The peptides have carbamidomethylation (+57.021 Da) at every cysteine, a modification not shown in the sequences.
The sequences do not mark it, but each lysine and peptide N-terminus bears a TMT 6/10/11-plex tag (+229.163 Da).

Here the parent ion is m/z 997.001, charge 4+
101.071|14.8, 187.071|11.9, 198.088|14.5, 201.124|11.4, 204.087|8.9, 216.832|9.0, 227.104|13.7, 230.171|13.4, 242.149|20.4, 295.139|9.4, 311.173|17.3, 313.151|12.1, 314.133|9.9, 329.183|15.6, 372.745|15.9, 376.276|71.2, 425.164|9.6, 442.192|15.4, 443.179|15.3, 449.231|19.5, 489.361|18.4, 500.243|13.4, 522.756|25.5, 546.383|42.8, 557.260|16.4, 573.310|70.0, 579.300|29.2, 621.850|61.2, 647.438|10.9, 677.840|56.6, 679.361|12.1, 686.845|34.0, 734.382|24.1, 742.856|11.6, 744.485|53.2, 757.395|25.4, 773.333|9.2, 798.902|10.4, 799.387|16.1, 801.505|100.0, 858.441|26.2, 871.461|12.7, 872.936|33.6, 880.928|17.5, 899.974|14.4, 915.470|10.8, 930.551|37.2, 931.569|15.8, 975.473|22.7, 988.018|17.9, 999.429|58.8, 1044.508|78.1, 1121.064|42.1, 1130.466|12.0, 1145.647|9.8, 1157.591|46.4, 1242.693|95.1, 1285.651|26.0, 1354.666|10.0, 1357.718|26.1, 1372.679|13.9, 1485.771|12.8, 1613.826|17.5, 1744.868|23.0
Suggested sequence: EVDPSTGELQSLQMPESEGPSSLDPSQEGPTGLK
Confidence: 0.99
Modified residues: only the fixed ones | Matched intensity: 70% | Bond coverage: 22 of 33 | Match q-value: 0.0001 | Source protein: Sequestosome-1 (Sqstm1, O08623) | Position in protein: 344-377 | Measured neutral mass: 3983.975 Da
Marked peaks:
101.071|14.8 = imm Q, 187.071|11.9 = internal GE, 198.088|14.5 = none, 201.124|11.4 = internal SL, 204.087|8.9 = none, 216.832|9.0 = none, 227.104|13.7 = internal PE, 230.171|13.4 = intact tag, 242.149|20.4 = internal LQ, 295.139|9.4 = internal PSQ-H2O, 311.173|17.3 = internal LQS-H2O, 313.151|12.1 = internal PSQ, 314.133|9.9 = internal PES, 329.183|15.6 = internal LQS, 372.745|15.9 = y5^2, 376.276|71.2 = y1, 425.164|9.6 = none, 442.192|15.4 = internal PSQE, 443.179|15.3 = internal PESE, 449.231|19.5 = none, 489.361|18.4 = y2, 500.243|13.4 = none, 522.756|25.5 = none, 546.383|42.8 = y3, 557.260|16.4 = none, 573.310|70.0 = b3, 579.300|29.2 = none, 621.850|61.2 = y10^2, 647.438|10.9 = none, 677.840|56.6 = none, 679.361|12.1 = y11^2, 686.845|34.0 = none, 734.382|24.1 = none, 742.856|11.6 = none, 744.485|53.2 = y5, 757.395|25.4 = b5, 773.333|9.2 = none, 798.902|10.4 = none, 799.387|16.1 = none, 801.505|100.0 = y6, 858.441|26.2 = b6, 871.461|12.7 = y15^2, 872.936|33.6 = none, 880.928|17.5 = none, 899.974|14.4 = y16^2, 915.470|10.8 = b7, 930.551|37.2 = y7, 931.569|15.8 = none, 975.473|22.7 = none, 988.018|17.9 = none, 999.429|58.8 = none, 1044.508|78.1 = b8, 1121.064|42.1 = y20^2, 1130.466|12.0 = none, 1145.647|9.8 = y9, 1157.591|46.4 = b9, 1242.693|95.1 = y10, 1285.651|26.0 = b10, 1354.666|10.0 = b11-H2O, 1357.718|26.1 = y11, 1372.679|13.9 = b11, 1485.771|12.8 = b12, 1613.826|17.5 = b13, 1744.868|23.0 = b14

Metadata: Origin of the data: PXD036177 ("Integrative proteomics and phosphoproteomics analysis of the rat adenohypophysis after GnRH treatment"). The sample derives from Rattus norvegicus. Sample conditions: material: adenohypophysis; multiplexed conditions: negative control and GnRH (gonadorelin) treated. The proteins underwent trypsin digestion. Acquisition: HCD on Q Exactive HF.